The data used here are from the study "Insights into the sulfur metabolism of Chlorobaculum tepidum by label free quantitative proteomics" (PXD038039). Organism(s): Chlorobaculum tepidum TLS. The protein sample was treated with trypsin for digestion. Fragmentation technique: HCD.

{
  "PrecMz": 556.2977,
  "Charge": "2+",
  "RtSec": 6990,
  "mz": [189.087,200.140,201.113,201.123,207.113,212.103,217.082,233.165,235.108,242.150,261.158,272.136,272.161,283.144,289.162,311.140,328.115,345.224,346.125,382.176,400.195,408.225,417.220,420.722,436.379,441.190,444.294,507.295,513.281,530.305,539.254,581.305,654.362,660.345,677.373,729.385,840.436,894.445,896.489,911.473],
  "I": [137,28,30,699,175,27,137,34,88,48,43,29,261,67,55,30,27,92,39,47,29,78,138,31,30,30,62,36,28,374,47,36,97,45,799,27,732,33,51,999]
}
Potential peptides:
#1 SLAYFLQNR | 0.99
Theoretical neutral mass: 1110.5822 Da | Error: -1.2 ppm | Bond coverage: 6 of 8 | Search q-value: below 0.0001 | Source protein: Serine acetyltransferase (cysE, Q8KCI5) | Protein positions: 124-132 | Residues the ladder does not order: S1-L2, N8-R9
Identified fragments: 201.12 (b2), 207.11 (internal-AY-CO), 235.11 (internal-AY), 242.15 (internal-LQ), 272.14 (y2-NH3), 272.16 (b3), 283.14 (internal-YF-CO), 289.16 (y2), 311.14 (internal-YF), 382.18 (internal-AYF), 400.20 (y3-NH3), 417.22 (y3), 420.72 (y6++), 513.28 (y4-NH3), 530.31 (y4), 660.35 (y5-NH3), 677.37 (y5), 840.44 (y6), 894.45 (y7-NH3), 911.47 (y7)
Likely interfering peptide: SEELFVFNK (2+), giving 217.08 (b2), 261.16 (y2), 346.13 (b3), 408.23 (y3), 507.30 (y4), 654.36 (y5), 896.49 (y7)